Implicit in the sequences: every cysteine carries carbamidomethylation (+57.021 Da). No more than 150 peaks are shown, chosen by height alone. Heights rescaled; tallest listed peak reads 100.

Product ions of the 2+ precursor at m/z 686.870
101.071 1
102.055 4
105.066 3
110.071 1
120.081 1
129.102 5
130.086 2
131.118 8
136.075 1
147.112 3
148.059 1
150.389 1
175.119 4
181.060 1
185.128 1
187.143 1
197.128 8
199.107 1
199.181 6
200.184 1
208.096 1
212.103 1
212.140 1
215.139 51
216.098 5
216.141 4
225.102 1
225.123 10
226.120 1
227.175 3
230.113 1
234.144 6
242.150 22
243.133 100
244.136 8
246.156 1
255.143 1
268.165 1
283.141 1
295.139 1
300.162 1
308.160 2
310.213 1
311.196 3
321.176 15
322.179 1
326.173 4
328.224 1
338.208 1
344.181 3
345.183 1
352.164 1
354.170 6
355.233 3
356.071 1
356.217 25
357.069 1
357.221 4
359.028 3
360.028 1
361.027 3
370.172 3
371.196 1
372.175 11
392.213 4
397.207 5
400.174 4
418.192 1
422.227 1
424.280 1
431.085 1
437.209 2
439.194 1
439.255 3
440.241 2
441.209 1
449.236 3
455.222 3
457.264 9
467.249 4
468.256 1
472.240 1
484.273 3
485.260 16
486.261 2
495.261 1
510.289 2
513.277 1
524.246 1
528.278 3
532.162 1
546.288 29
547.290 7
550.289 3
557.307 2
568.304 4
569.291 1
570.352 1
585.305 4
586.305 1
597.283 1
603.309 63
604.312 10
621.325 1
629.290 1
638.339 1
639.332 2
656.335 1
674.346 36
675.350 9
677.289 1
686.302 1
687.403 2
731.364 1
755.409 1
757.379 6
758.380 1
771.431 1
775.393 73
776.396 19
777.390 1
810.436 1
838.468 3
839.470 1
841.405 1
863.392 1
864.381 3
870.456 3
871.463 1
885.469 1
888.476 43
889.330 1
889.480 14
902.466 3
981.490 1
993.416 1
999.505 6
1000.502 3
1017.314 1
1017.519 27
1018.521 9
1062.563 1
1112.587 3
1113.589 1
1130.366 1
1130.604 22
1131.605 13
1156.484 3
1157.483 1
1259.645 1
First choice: LQ(+0.98)LEITAGPGASSK
Certainty: 0.99
Modified residues: deamidation on Q2; Chemical formula: C59H101N15O22; Matched intensity: 80%; Bond coverage: 13 of 13; Order taken from the database: none
Labelled peaks:
- b2+, 243.133
- y9+, 775.393
- y7+, 603.309
- a2+, 215.139
- y10+, 888.476
- y8+, 674.346
- y6+, 546.288
- y11+, 1017.519
- b3+, 356.217
- y12+, 1130.604
- y9+ iso1, 776.396
- b4+, 485.260
- y3+, 321.176
- y10+ iso1, 889.480
- y12+ iso1, 1131.605
- internal Q(+0.98)LE, 372.175
- y7+ iso1, 604.312
- b2-H2O+, 225.123
- y11+ iso1, 1018.521
- y8+ iso1, 675.350
- a4+, 457.264
- b2+ iso1, 244.136
- y6+ iso1, 547.290
- internal Q(+0.98)LE-H2O, 354.170
- y2+, 234.144
- y9-H2O+, 757.379
- y11-H2O+, 999.505
- y1-H2O+, 129.102
- internal GAS, 216.098
- y4+, 392.213
- b4-H2O+, 467.249
- imm E, 102.055
- internal EIT-H2O, 326.173
- a2+ iso1, 216.141
- b3+ iso1, 357.221
- y1+, 147.112
- internal EIT, 344.181
- y5+, 449.236
- y11-H2O+ iso1, 1000.502
- y12-H2O+, 1112.587
- y6-H2O+, 528.278
- b4+ iso1, 486.261
- y1-NH3+, 130.086
- b3-H2O+, 338.208
- y9-H2O+ iso1, 758.380
- b4-H2O+ iso1, 468.256
- internal AGP, 226.120
- internal AGPG, 283.141
- y3+ iso1, 322.179
- y9+ iso2, 777.390
- y12-H2O+ iso1, 1113.589
- y13+, 1259.645
- a3+, 328.224
- y13-H2O++, 621.325
- y8-H2O+, 656.335
- internal EIT iso1, 345.183
- internal TAG, 230.113
- internal GPG, 212.103

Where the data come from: In terms of species, the sample is from Xenopus tropicalis. The sample: material: whole embryo lysate, soluble fraction; genotype: wild type; treatment: uninjected control; time: stage 11.5. Instrument used: LTQ Orbitrap Elite.